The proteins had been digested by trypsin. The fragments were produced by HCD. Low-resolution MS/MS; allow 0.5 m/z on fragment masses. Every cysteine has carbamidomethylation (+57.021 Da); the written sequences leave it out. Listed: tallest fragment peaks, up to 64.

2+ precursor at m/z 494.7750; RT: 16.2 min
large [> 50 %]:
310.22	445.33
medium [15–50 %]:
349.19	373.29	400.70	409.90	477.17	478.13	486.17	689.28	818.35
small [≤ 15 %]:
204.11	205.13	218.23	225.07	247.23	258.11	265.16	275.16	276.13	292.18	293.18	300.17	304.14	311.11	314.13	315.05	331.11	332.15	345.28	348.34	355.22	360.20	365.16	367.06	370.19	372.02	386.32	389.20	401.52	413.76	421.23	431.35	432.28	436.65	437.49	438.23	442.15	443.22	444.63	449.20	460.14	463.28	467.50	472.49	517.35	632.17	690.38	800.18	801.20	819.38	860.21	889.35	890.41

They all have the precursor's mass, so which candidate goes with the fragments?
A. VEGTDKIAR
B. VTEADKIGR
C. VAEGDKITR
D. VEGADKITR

C; VAEGDKITR. How many b and y ions match? 3 for A, 4 for B, 12 for C and 8 for D.

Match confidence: 99%
Peak assignments: 276.13 = y2+ | 389.20 = y3+ | 517.35 = y4+ | 689.28 = y6+ | 345.28 = y6++ | 818.35 = y7+ | 409.90 = y7++ | 889.35 = y8+ | 445.33 = y8++ | 300.17 = b3+ | 258.11 = y2-H2O+ | 400.70 = y7-H2O++ | 690.38 = y6+ isotope | 819.38 = y7+ isotope | 890.41 = y8+ isotope